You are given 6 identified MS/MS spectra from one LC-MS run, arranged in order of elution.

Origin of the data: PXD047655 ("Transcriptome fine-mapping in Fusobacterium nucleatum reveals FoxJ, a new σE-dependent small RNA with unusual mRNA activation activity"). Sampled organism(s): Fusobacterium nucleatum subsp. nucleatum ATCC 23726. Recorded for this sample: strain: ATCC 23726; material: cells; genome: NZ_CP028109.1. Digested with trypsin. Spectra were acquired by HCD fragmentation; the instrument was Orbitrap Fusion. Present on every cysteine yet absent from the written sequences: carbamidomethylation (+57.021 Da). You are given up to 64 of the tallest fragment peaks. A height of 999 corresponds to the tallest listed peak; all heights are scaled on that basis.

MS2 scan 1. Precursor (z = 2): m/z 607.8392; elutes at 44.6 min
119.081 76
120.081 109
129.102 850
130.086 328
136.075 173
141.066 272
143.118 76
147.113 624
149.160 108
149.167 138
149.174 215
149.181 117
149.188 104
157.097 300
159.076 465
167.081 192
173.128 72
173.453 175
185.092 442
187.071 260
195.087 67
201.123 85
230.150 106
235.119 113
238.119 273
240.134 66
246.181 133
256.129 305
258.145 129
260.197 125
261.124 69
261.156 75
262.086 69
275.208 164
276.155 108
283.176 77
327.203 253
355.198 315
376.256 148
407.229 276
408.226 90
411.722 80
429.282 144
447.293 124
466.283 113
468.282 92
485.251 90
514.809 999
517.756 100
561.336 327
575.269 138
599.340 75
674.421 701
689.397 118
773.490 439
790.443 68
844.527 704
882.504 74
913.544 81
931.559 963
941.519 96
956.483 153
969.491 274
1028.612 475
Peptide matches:
* GEPSAVLNATKK | almost certain
Fragment matches: {"129.10": "y(1)-H2O", "130.09": "y(1)-NH3", "147.11": "y(1)", "157.10": "int(PS-CO)", "159.08": "a(2)", "167.08": "int(PS-H2O)", "185.09": "int(PS)", "187.07": "b(2)", "230.15": "int(TK)", "240.13": "int(SAV-H2O)", "256.13": "a(3)", "258.15": "int(SAV)", "275.21": "y(2)", "327.20": "int(VLN)", "355.20": "int(PSAV)", "376.26": "y(3)", "429.28": "y(4)-H2O", "447.29": "y(4)", "466.28": "y(9) 2+", "468.28": "int(PSAVL)", "514.81": "y(10) 2+", "561.34": "y(5)", "674.42": "y(6)", "773.49": "y(7)", "844.53": "y(8)", "913.54": "y(9)-H2O", "931.56": "y(9)", "1028.61": "y(10)"}

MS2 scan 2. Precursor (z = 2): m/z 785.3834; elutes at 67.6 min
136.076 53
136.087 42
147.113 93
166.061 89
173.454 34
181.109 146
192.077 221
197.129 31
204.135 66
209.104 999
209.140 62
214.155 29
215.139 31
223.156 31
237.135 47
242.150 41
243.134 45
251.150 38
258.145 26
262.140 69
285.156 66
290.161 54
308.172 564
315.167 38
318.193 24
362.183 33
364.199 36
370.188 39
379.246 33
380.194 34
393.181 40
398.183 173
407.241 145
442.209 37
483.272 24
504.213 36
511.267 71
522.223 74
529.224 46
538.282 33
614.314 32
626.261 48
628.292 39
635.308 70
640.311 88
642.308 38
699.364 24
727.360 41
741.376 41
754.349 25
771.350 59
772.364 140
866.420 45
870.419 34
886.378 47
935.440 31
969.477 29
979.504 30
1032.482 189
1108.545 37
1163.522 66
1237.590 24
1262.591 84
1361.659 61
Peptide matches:
* AHVVMPYHIEMDK | almost certain
Fragment matches: {"136.08": "immonium Y", "147.11": "y(1)", "181.11": "a(2)", "209.10": "b(2)", "209.14": "int(HV-CO)", "215.14": "int(IE-CO)", "223.16": "int(HI-CO)", "237.14": "int(HV)", "243.13": "int(IE)", "251.15": "int(HI)", "262.14": "y(2)", "290.16": "b(3)-H2O", "308.17": "b(3)", "362.18": "int(HIE-H2O)", "379.25": "a(4)", "380.19": "int(HIE)", "393.18": "y(3)", "398.18": "int(PYH)", "407.24": "b(4)", "504.21": "y(4)-H2O", "511.27": "int(PYHI)", "522.22": "y(4)", "529.22": "int(MPYH)", "538.28": "b(5)", "635.31": "y(5)", "640.31": "int(PYHIE)", "754.35": "y(6)-H2O", "771.35": "int(PYHIEM)", "772.36": "y(6)", "1032.48": "y(8)", "1163.52": "y(9)", "1262.59": "y(10)", "1361.66": "y(11)"}

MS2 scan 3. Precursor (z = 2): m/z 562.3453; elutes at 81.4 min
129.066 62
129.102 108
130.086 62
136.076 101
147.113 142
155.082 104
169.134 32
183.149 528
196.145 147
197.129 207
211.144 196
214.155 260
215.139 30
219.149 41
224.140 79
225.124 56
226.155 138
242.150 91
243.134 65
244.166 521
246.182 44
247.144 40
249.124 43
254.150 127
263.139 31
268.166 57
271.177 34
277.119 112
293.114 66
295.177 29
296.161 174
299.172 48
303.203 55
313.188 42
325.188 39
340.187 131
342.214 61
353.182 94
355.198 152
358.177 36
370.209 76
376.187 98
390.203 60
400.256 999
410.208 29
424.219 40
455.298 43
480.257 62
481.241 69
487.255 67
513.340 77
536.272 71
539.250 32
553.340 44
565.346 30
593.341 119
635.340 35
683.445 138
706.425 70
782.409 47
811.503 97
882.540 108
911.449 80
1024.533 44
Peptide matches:
* QLAGAGLIPGVK | almost certain
Fragment matches: {"129.07": "int(AG)", "129.10": "y(1)-H2O", "130.09": "y(1)-NH3", "147.11": "y(1)", "155.08": "int(PG)", "183.15": "int(IP-CO)", "211.14": "int(IP)", "214.16": "a(2)", "224.14": "b(2)-H2O", "225.12": "b(2)-NH3", "242.15": "b(2)", "246.18": "y(2)", "254.15": "int(PGV)", "268.17": "int(IPG)", "295.18": "b(3)-H2O", "296.16": "b(3)-NH3", "299.17": "int(GAGL)", "303.20": "y(3)", "313.19": "b(3)", "342.21": "a(4)", "353.18": "b(4)-NH3", "370.21": "b(4)", "400.26": "y(4)", "424.22": "b(5)-NH3", "480.26": "b(6)-H2O", "481.24": "b(6)-NH3", "513.34": "y(5)", "553.34": "precursor-H2O 2+", "593.34": "b(7)-H2O", "683.45": "y(7)", "706.43": "b(8)-H2O", "811.50": "y(9)", "882.54": "y(10)"}

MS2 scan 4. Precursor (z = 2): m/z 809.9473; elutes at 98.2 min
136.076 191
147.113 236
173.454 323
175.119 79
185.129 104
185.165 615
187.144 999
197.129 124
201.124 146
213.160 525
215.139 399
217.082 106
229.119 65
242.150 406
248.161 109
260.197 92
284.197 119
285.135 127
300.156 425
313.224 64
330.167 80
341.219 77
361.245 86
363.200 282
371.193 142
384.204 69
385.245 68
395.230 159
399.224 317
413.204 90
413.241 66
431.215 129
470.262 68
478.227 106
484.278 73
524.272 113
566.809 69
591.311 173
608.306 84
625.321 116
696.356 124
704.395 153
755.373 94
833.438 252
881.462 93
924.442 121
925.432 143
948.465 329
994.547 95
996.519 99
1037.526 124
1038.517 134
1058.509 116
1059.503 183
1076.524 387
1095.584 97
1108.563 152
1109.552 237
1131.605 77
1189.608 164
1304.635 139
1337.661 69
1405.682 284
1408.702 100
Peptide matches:
* AAVVFHIEEVYTLK | highly likely
Fragment matches: {"136.08": "immonium Y", "147.11": "y(1)", "242.15": "b(3)", "260.20": "y(2)", "313.22": "a(4)", "341.22": "b(4)", "361.25": "y(3)", "881.46": "y(7)", "994.55": "y(8)", "996.52": "b(9)", "1095.58": "b(10)", "1131.61": "y(9)"}
Looks chimeric with: TITDIQDEILDSTR, 2+, precursor 810.41. Ions: y(1) 175.12, b(2) 215.14, y(3) 363.20, b(4) 431.22, y(4) 478.23, y(5) 591.31, y(6) 704.40, y(7) 833.44, y(8) 948.47, y(9) 1076.52, y(10) 1189.61, y(11) 1304.64, y(12) 1405.68

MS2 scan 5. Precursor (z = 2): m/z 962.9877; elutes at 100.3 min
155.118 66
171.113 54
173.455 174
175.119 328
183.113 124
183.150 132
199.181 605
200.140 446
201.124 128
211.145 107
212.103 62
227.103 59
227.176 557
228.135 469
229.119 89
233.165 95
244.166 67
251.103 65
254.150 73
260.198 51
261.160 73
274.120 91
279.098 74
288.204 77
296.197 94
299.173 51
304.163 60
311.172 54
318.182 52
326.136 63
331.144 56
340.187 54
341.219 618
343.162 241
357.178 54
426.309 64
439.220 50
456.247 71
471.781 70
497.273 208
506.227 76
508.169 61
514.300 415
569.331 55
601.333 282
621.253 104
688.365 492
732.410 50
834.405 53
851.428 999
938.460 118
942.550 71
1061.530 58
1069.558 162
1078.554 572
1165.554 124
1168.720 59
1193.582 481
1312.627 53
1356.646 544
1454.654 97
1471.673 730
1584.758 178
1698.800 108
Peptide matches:
* LLNIDYDNIYSSPLER | almost certain
Fragment matches: {"175.12": "y(1)", "183.15": "int(PL-CO)", "199.18": "a(2)", "200.14": "int(LN-CO)", "201.12": "int(ID-CO)", "211.15": "int(PL)", "227.18": "b(2)", "228.14": "int(LN)", "229.12": "int(ID)", "251.10": "int(YS)", "279.10": "int(DY)", "304.16": "y(2)", "340.19": "int(PLE)", "341.22": "b(3)", "343.16": "int(NID)", "456.25": "int(LNID)", "497.27": "y(4)-NH3", "506.23": "int(NIDY)", "508.17": "int(DYDN)", "514.30": "y(4)", "569.33": "b(5)", "601.33": "y(5)", "688.37": "y(6)", "834.41": "y(7)-NH3", "851.43": "y(7)", "1061.53": "y(9)-NH3", "1078.55": "y(9)", "1193.58": "y(10)", "1356.65": "y(11)", "1454.65": "y(12)-NH3", "1471.67": "y(12)", "1584.76": "y(13)", "1698.80": "y(14)"}

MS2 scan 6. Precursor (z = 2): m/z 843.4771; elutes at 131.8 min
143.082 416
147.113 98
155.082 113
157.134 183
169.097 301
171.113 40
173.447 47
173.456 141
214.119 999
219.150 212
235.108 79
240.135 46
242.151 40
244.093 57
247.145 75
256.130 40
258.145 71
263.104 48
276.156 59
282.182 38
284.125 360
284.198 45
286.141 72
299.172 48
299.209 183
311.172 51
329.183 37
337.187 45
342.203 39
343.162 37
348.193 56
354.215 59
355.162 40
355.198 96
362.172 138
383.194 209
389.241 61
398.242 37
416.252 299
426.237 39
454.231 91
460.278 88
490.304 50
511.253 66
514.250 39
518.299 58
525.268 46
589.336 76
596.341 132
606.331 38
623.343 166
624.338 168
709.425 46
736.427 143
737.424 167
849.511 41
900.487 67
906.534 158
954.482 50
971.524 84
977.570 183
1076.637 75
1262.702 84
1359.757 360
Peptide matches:
* AAAIPGEVAGLLYALEK | almost certain
Fragment matches: {"143.08": "b(2)", "147.11": "y(1)", "214.12": "b(3)", "242.15": "int(AGL)", "258.15": "y(2)-H2O", "276.16": "y(2)", "282.18": "int(AIP)", "284.13": "int(PGE)", "284.20": "int(GLL)", "286.14": "int(GEV)", "348.19": "int(LYA)", "383.19": "int(PGEV)", "389.24": "y(3)", "454.23": "int(PGEVA)", "460.28": "y(4)", "511.25": "int(PGEVAG)", "623.34": "y(5)", "736.43": "y(6)", "849.51": "y(7)", "906.53": "y(8)", "977.57": "y(9)", "1076.64": "y(10)", "1262.70": "y(12)", "1359.76": "y(13)"}